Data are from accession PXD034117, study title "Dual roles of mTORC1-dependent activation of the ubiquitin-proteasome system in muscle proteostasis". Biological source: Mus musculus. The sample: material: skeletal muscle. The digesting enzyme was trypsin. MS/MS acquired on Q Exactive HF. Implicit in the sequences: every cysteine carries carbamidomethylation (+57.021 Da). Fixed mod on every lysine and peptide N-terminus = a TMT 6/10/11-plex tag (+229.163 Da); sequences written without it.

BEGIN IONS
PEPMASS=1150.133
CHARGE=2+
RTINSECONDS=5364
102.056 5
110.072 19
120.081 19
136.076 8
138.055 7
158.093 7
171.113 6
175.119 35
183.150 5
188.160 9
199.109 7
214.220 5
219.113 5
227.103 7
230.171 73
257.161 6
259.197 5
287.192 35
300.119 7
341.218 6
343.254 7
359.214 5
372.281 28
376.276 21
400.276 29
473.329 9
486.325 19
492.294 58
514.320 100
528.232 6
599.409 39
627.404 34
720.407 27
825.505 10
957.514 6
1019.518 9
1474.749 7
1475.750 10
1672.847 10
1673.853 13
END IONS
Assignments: 175.119 [y1], 492.294 [y4], 720.407 [y6], 1019.518 [y9], 1474.749 [y14], 1672.847 [y16], 287.192 [b1], 400.276 [b2], 514.320 [b3], 627.404 [b4], 825.505 [b6], 158.093 [y1-NH3], 257.161 [y2-NH3], 259.197 [a1], 372.281 [a2], 486.325 [a3], 599.409 [a4], 171.113 [internal GL], 199.109 [internal PT], 219.113 [internal AF], 300.119 [internal PSD], 341.218 [internal INL], 528.232 [internal PSDLD], 120.081 [imm(F)], 230.171 [tag ion], 1475.750 [y14 isotope], 1673.853 [y16 isotope]
Peptide call: GINLPTPTGLSPSDLDAFVR
Match confidence: fairly high
Formula: C100[13C]4H168N25[15N]O32 | Calculated mass: 2298.2423 Da | Matched intensity: 84% | Backbone bonds with an ion: 9 of 19 | Stretches of unproven order: P5-T6, P7-S11, P12-D14, L15-D16, A17-V19